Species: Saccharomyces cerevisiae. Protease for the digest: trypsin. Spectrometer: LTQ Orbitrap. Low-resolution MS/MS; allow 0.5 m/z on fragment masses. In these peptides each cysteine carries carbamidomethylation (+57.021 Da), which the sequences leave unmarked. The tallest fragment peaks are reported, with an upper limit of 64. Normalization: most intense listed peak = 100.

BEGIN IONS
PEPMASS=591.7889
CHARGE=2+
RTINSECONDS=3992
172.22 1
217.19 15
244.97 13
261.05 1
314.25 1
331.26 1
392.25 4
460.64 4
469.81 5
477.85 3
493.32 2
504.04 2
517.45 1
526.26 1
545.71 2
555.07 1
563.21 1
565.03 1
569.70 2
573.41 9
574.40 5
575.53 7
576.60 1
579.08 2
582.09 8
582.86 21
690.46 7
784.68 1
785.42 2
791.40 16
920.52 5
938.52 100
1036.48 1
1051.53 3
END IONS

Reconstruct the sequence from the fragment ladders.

Charge 2+ and m/z 591.7889 put the neutral mass of the precursor at 1181.563 Da.

Series: y; read from: C-terminus; start: water plus a proton (19.018):
y? 331.26: +312.24 = possibly R + R
y? 575.53: +244.27 = maybe D + E, or F + P, or L/I + M, or M(+15.99) + P; order not shown
y? 690.46: +114.93 = D
y? 791.40: +100.94 = T
y? 938.52: +147.12 = F
y? 1051.53: +113.01 = L/I
From the last y ion up to MH+: 131.04 = M

The b-ion series, read from the N-terminus, with a start of 1.007 (one proton):
b2 244.97: +243.96 = maybe D + E, or F + P, or L/I + M, or M(+15.99) + P; order not shown
b3 392.25: +147.28 = F
b4 493.32: +101.07 = T
b? 1036.48: +543.16 = a gap (residues unknown)
MH+ minus water minus the last b ion: 128.08 = K/Q

The complement of y 331.26 lies 184.16 from b 1036.48: maybe A + L/I, or P + S; order not shown

From these steps alone: MLFTD<244.27><184.16>(K/Q). Mass does not tell L from I, so L stands for either.

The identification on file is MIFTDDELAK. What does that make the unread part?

244.27 = DE (calculated 244.070)
184.16 = LA (calculated 184.121)
The whole peptide comes to 1181.564 Da, against 1181.563 measured.

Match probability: 99%
Assigned peaks: 217.19: a2 | 244.97: b2 | 331.26: y3 | 392.25: b3 | 469.81: y8++ | 493.32: b4 | 575.53: y5 | 576.60: y5 13C | 582.86: prec-H2O++ | 690.46: y6 | 791.40: y7 | 920.52: y8-H2O | 938.52: y8 | 1036.48: b9 | 1051.53: y9